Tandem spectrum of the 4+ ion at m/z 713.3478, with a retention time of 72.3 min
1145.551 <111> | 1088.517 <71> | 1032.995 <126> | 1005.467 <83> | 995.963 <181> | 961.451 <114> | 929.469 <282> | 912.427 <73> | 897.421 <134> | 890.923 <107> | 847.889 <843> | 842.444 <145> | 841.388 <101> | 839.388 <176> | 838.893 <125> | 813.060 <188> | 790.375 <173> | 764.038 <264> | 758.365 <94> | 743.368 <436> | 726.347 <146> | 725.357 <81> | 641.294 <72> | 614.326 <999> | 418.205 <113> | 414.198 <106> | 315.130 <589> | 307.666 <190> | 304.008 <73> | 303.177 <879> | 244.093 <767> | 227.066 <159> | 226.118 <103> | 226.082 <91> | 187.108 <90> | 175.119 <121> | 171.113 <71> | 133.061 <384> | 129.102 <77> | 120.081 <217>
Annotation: 175.119 = y1 +R, 303.177 = y2 +Q, 418.205 = y3 +D, 614.326 = y5 +PV, 307.666 = y5^2, 743.368 = y6 +E, 842.444 = y7 +V, 929.469 = y8 +S, 841.388 = y15^2, 890.923 = y16^2 +V, 1032.995 = y19^2 +NGL, 1145.551 = y21^2 +PQ, 244.093 = b2 +DQ, 315.130 = b3 +A, 414.198 = b4 +V, 725.357 = y6-H2O, 726.347 = y6-NH3, 1088.517 = y20-NH3^2, 226.082 = b2-H2O, 227.066 = b2-NH3, 641.294 = b6-NH3, 171.113 = internal AV, 187.108 = internal VS, 226.118 = internal PQ, 120.081 = imm. F
Candidate: DQAVFPQNGLVVSSVDVQSVEPVDQR, carrying a potassium ion in place of a proton (+37.956 Da) at an undetermined site (strong)
Taxon: Homo sapiens
Neutral mass: 2849.362 Da

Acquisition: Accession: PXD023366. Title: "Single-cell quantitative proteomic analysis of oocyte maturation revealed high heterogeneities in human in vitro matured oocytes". In terms of species, the sample is from Homo sapiens. Peptides were generated by digestion with trypsin. The measurements used Q Exactive HF as the mass spectrometer and HCD for fragmentation.